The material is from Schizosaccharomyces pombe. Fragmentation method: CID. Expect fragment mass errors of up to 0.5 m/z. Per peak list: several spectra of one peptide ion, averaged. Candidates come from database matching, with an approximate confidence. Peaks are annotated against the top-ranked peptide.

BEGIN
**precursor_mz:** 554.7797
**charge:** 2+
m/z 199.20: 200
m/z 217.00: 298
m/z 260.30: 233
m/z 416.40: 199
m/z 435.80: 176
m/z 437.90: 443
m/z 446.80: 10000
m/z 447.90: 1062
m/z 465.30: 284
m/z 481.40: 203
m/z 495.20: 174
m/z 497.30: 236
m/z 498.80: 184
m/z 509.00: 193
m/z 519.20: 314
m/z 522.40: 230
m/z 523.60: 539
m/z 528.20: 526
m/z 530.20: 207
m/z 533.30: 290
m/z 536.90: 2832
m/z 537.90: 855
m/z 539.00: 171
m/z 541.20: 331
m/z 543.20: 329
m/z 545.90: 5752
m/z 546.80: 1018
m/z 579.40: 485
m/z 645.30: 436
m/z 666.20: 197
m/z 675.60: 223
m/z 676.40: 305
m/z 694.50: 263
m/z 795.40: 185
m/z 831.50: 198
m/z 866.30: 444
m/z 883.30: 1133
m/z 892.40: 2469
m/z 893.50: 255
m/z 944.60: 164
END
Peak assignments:
ion	m/z
y2	260.30
y4	416.40
y5	579.40
y6	694.50
y8	892.40
y8++	446.80
y9++	497.30
b2	217.00
b5	530.20
y6-H2O	676.40
b2-H2O	199.20
parent-H2O++	545.90
y8 13C	893.50
Possible sequences:
1) DTPTDYGVLK (confidence 0.99)
Chemical formula: C49H77N11O18
Share of listed intensity explained: 61%
Bond coverage: 6 of 9
Protein match: SAGA complex/NuA4 acetyltransferase complex subunit Tra1 (tra1, Q9HFE8)
Position in protein: 1169-1178
Species: Schizosaccharomyces pombe
Order not shown by the fragments: P3-T4, G7-V8, L9-K10